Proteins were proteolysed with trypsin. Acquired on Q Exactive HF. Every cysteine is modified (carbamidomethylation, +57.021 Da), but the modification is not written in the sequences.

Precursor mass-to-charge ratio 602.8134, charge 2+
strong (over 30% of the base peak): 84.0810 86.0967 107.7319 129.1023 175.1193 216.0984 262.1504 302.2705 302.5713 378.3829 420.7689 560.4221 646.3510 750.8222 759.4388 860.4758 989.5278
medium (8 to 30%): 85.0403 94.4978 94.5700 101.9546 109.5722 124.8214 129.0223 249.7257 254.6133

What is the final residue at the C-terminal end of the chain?
R = arginine.

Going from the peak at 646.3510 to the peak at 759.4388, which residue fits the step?
With a residue mass of 113.0841, leucine or isoleucine (L/I) matches the gap of 113.0878.

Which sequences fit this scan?
* NTETLTTTAPR, probability 99%

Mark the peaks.
175.12 [y1]; 646.35 [y6]; 759.44 [y7]; 989.53 [y9]; 216.10 [b2]; 86.10 [immonium L/I]